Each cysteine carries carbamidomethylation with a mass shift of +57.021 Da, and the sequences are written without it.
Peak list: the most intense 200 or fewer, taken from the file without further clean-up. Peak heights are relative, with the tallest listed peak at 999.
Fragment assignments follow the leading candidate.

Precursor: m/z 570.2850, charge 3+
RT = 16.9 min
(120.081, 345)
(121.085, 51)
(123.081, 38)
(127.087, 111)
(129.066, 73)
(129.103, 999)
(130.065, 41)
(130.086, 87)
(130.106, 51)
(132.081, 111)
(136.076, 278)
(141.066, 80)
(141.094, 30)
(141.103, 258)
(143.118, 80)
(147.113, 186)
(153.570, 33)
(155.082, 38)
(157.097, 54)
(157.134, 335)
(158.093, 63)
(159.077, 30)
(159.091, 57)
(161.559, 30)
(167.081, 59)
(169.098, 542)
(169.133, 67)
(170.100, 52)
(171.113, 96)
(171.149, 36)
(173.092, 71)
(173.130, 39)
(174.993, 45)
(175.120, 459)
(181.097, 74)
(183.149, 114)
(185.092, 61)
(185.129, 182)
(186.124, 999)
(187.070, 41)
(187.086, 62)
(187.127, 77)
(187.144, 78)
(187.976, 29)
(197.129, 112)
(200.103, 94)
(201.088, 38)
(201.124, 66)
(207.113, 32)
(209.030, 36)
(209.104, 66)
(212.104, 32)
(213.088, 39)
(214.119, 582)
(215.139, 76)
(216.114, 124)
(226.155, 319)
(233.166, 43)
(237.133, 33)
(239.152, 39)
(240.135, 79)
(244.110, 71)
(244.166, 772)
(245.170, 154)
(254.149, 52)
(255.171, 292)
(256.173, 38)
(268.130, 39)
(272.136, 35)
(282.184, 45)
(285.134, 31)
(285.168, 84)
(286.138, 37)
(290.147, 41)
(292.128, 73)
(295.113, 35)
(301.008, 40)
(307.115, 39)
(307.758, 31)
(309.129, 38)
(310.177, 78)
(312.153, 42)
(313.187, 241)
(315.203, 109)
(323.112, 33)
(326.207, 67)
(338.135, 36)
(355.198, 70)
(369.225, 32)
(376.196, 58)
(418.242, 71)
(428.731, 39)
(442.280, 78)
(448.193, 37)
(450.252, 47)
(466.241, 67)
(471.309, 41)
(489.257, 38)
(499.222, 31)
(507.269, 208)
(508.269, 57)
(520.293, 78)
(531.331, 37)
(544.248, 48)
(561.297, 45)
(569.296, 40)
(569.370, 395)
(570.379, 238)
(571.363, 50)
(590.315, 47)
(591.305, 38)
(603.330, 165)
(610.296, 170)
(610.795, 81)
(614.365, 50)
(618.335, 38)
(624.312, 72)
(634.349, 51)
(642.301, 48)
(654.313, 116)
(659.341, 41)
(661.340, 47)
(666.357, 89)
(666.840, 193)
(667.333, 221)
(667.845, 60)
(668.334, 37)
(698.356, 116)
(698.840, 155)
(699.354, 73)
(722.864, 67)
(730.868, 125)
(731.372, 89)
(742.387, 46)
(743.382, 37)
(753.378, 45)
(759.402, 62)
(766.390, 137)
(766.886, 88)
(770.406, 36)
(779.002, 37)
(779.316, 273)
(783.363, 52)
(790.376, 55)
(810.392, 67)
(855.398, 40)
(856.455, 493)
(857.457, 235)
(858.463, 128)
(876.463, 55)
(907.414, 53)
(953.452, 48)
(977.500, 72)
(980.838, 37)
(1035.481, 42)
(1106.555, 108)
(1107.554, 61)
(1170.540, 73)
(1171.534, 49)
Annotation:
120.081 → Imm-F
121.085 → Imm-F 13C
157.134 → a2
158.093 → y1-NH3
175.120 → y1
185.129 → b2
313.187 → b3
376.196 → y3-NH3
450.252 → y4
507.269 → y5
508.269 → y5 13C
610.296 → y12-CH4SO^2
610.795 → y12-CH4SO^2 13C
642.301 → y12^2
654.313 → y6
666.840 → y13-CH4SO^2
698.840 → y13^2
Proposed sequence: LAQLGRTDEAM[Oxidation]GGFAR [very likely]
Mods: oxidation on M11 | Chemical formula: C71H117N23O24S | Calculated monoisotopic mass: 1707.8363 Da | Error: -1.8 ppm | Matched intensity: 16% | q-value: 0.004 | Precursor neutral mass: 1707.833 Da | Order taken from the database: L1-A2, G5-A10, G13-A15

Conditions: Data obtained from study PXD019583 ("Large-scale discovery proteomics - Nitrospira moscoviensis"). Derived from Nitrospira moscoviensis. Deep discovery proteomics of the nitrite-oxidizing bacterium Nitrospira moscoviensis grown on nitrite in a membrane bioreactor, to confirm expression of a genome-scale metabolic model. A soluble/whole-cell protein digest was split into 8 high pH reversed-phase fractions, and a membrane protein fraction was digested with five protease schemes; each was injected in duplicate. Recorded for this sample: strain: M-1; genome: NZ_CP011801.1; material: cells; medium: NOB mineral salts medium with nitrite; setting: membrane bioreactor, steady state; extract: membrane protein fraction (DDM solubilised). enzyme=trypsin. Recorded on Q Exactive.